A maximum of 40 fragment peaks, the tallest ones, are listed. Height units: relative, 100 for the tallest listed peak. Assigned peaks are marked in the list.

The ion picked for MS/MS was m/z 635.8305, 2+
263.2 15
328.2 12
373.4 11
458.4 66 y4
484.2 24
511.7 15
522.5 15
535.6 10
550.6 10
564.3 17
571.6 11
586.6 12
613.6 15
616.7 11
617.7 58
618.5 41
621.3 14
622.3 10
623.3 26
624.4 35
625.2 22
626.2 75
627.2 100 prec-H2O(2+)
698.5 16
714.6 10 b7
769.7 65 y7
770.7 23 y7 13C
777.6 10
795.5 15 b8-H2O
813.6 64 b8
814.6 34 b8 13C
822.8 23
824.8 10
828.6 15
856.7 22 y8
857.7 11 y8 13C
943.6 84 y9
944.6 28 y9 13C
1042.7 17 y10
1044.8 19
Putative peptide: DLVSSPDVPDVK (confident, 99%)
Mods: none | Elemental formula: C55H91N13O21 | Monoisotopic mass: 1269.6452 Da | Precursor mass error: +0.9 ppm | Matched intensity: 49% | Backbone bonds with an ion: 6 of 11 | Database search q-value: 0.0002 | Precursor neutral mass: 1269.646 Da | Residues whose order the peaks leave open: D1-L2, P6-D7, P9-K12

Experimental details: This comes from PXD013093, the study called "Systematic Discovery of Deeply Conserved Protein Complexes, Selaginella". This sample is of Selaginella moellendorffii origin. Native extract in Tris/NaCl/NP40 buffer; SEC or triple-column ion exchange (PolyWax, PolyWax, PolyCAT) HPLC fractionation; SP3 or ultrafiltration buffer exchange, reduction/alkylation, trypsin digest, C18 desalting; 75 min data-dependent LC-MS/MS on Orbitrap Fusion/Lumos. Sample details: run type: fraction series; material: green tissue; extract: native protein extract, size exclusion chromatography; fraction: SEC fraction 12. The proteins were cleaved with trypsin. Source instrument: Orbitrap Fusion Lumos. Fragment tolerance: 0.5 m/z.